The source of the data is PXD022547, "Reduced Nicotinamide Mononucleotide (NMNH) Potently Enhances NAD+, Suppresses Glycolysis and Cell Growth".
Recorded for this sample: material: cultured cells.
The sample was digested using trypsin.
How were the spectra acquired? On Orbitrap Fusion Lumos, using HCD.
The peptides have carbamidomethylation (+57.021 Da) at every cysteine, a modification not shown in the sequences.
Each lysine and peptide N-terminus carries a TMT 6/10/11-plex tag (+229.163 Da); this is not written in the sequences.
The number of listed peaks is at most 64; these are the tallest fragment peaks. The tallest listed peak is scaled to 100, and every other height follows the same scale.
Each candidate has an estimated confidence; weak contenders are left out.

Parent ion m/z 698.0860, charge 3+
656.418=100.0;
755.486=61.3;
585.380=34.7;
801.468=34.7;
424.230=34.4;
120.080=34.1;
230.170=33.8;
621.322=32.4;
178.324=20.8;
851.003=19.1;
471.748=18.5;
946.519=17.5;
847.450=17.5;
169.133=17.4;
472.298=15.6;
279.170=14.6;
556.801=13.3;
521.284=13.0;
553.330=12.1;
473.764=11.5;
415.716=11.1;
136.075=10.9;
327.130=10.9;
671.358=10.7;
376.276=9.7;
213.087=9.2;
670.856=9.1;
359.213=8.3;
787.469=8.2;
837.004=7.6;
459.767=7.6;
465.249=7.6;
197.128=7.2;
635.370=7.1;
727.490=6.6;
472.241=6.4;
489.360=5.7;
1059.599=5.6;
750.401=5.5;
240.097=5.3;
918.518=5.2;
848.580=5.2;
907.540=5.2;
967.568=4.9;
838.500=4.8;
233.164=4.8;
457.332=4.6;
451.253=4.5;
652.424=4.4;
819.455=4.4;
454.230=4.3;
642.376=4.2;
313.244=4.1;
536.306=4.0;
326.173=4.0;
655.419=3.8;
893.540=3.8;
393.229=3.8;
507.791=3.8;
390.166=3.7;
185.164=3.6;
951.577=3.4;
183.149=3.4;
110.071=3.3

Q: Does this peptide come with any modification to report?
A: No, none.

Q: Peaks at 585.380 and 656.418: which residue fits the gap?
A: The gap is 71.038, which matches alanine (A), residue mass 71.037.

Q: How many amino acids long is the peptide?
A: The peptide is 14 residues long.

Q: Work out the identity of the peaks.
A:
| m/z | ion |
|---|---|
| 656.418 | b4 |
| 755.486 | b5 |
| 585.380 | b3 |
| 801.468 | b10++ |
| 120.080 | imm. F |
| 230.170 | whole tag |
| 851.003 | b11++ |
| 946.519 | int(PDNYKV) |
| 847.450 | int(PDNYK) |
| 169.133 | int(VP-CO) |
| 472.298 | b2 |
| 279.170 | y2 |
| 136.075 | imm. Y |
| 327.130 | int(PDN) |
| 213.087 | int(PD) |
| 359.213 | b1 |
| 197.128 | int(VP) |
| 635.370 | int(NYK) |
| 727.490 | a5 |
| 750.401 | int(DNYK) |
| 848.580 | y5 |
| 907.540 | b12++ |
| 967.568 | b7 |
| 457.332 | int(KV) |

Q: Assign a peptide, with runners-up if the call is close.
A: ELLAVPDNYKVIFL, near certain, 99%

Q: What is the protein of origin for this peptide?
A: Phosphoserine aminotransferase (PSAT1, Q9Y617), residues 62 to 75.

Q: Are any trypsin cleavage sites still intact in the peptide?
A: The missed-cleavage count is 1, with no cut after K10.